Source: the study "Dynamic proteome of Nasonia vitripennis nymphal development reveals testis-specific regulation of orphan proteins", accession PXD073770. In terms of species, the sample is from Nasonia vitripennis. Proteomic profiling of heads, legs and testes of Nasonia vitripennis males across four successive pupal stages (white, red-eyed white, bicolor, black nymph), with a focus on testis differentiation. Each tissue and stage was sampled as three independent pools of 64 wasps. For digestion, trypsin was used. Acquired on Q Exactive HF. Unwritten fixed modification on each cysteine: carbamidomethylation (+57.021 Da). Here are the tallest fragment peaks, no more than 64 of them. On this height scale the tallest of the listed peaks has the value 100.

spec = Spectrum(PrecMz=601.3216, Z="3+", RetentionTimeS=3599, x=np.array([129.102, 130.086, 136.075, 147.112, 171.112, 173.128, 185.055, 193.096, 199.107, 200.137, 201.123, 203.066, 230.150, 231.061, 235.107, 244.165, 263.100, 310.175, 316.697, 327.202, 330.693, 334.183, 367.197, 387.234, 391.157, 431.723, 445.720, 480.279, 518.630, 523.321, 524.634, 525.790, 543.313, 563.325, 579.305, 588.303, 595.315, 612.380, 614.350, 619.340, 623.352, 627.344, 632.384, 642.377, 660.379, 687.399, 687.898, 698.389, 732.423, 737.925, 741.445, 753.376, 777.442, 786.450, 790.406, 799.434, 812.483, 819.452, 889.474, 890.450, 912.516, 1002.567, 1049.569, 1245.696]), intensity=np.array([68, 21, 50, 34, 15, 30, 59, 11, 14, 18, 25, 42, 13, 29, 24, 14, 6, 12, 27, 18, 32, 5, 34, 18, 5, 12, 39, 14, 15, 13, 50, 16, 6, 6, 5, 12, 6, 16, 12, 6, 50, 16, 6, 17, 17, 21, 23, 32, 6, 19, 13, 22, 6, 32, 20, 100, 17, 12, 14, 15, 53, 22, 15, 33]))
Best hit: DDPTKPVHLTAFIGYK (0.99)
Modifications: none
Chemical formula: C84H128N20O24
Calculated monoisotopic mass: 1800.9410 Da
Error: +1.1 ppm
Explained intensity: 66%
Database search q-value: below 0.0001
From protein: 60S ribosomal protein L3 (A0A7M7HF12)
Order not fixed by the main ion series: P6-V7
Matched peaks:
  129.10 y1-H2O
  130.09 y1-NH3
  136.08 imm Y
  147.11 y1
  171.11 int IG
  199.11 int PT
  203.07 a2
  230.15 int TK
  231.06 b2
  310.18 y2
  327.20 int PTK
  367.20 y3
  445.72 b8 2+
  480.28 y4
  523.32 int PTKPV
  524.63 y14 3+
  579.31 b11-H2O 2+
  588.30 b11 2+
  595.32 parent-H2O 3+
  614.35 y11-H2O 2+
  623.35 y11 2+
  627.34 y5
  660.38 int PTKPVH
  687.40 y12 2+
  687.90 y12 2+ M+1
  698.39 y6
  737.93 y13 2+
  753.38 b7
  777.44 y14-H2O 2+
  786.45 y14 2+
  799.43 y7
  912.52 y8
  1049.57 y9
  1245.70 y11